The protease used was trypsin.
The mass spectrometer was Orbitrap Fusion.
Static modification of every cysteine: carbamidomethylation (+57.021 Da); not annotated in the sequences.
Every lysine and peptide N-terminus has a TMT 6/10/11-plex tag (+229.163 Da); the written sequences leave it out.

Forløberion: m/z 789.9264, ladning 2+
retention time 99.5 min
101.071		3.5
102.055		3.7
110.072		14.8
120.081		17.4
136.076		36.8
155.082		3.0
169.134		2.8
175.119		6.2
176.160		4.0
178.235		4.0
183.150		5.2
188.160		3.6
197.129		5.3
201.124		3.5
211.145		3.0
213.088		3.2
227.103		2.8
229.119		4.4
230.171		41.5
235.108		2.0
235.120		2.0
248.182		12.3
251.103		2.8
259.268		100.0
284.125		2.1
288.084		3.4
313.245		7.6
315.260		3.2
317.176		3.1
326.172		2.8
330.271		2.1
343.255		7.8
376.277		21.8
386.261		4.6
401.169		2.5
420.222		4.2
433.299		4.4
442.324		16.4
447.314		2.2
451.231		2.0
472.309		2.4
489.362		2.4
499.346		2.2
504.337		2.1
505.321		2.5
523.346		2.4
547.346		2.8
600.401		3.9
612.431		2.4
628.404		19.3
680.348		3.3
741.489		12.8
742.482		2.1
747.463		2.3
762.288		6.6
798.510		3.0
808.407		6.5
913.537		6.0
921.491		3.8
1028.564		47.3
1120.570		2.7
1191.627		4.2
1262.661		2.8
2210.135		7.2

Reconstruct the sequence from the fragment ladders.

The precursor appears at m/z 789.9264 with charge 2+; its neutral mass is 1577.838 Da.

b ladder as read from the N-terminus, with a proton (1.007) as the base:
b1 343.255: +342.248 = L/I with the terminal +229.16
b2 442.324: +99.069 = V
b3 628.404: +186.080 = W
b4 741.489: +113.085 = L/I
b5 798.510: +57.021 = G
b6 913.537: +115.027 = D
b7 1028.564: +115.027 = D
b8 1191.627: +163.063 = Y
b9 1262.661: +71.034 = A
Final b -> MH+ less water: 298.17 = an unassigned stretch

The steps fix LVWLGDDYA[gap 298.17], where a mass stands for residues that they leave open. L = Leu or Ile.

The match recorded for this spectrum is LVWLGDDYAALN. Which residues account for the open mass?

298.17: ALN, 298.164 by calculation
The peptide's calculated mass is 1577.829 Da.

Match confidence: confident, 99%
Fragment ions: [(136.076, "imm. Y"), (229.119, "y2-NH3"), (230.171, "intact tag"), (288.084, "int GDD"), (315.260, "a1"), (343.255, "b1"), (401.169, "int LGDD"), (442.324, "b2"), (628.404, "b3"), (741.489, "b4"), (798.510, "b5"), (913.537, "b6"), (1028.564, "b7"), (1191.627, "b8"), (1262.661, "b9")]